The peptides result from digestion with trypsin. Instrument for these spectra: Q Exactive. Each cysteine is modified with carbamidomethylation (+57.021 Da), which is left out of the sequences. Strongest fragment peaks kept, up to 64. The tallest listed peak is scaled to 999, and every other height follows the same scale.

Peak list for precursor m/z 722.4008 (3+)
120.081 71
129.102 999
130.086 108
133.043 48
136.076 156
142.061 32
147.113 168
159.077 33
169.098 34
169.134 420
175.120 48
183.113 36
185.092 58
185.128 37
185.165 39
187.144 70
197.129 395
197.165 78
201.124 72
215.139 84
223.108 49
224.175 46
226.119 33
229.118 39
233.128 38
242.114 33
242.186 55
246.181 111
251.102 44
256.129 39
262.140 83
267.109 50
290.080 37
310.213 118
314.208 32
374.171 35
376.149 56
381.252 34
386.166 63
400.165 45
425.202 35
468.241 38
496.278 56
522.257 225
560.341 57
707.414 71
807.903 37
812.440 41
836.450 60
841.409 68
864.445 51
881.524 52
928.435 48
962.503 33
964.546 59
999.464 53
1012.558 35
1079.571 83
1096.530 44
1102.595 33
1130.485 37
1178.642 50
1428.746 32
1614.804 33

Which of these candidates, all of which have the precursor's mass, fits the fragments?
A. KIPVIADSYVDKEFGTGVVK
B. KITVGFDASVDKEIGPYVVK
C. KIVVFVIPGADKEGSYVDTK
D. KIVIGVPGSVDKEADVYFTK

Final answer: A, KIPVIADSYVDKEFGTGVVK.

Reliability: firm
Assigned peaks: y1 = 147.113 | y2 = 246.181 | y6 = 560.341 | y7 = 707.414 | y8 = 836.450 | y9 = 964.546 | y10 = 1079.571 | y11 = 1178.642 | y13 = 1428.746 | y15 = 1614.804 | y15^2+ = 807.903 | y16^2+ = 864.445 | y18^2+ = 962.503 | b2 = 242.186 | y1-H2O = 129.102 | y1-NH3 = 130.086 | b2-H2O = 224.175 | int. IPV = 310.213 | int. PVIA = 381.252 | int. PVIAD = 496.278 | F immonium = 120.081 | Y immonium = 136.076